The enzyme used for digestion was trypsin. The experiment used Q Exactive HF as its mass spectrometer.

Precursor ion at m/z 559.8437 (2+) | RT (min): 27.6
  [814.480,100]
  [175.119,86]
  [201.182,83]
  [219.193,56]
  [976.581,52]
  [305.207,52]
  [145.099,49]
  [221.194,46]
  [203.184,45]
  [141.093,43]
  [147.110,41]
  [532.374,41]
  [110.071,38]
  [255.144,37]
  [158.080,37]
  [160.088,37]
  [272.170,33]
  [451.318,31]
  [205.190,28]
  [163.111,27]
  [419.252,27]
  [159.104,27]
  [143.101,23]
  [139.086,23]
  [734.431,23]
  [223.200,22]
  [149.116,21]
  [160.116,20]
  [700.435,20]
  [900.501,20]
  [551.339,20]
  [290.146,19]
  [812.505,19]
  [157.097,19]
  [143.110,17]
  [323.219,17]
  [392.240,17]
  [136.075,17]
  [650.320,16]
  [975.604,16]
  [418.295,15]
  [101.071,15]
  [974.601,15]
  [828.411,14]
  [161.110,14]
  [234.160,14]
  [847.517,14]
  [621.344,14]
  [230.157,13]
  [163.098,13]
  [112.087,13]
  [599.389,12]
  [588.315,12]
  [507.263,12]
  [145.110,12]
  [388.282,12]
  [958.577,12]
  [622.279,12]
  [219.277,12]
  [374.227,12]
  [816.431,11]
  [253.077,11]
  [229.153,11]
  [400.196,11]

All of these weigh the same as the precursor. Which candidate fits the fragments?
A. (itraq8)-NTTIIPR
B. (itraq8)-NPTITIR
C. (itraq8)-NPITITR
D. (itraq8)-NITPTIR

(itraq8)-NTTIIPR, labeled A.

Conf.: very high, 99%
Peaks accounted for: 112.087 (Imm-R-NH3), 175.119 (y1), 255.144 (y2-NH3), 272.170 (y2), 419.252 (b1), 551.339 (prec-NH3 2+), 599.389 (y5), 621.344 (b3), 700.435 (y6), 734.431 (b4), 847.517 (b5)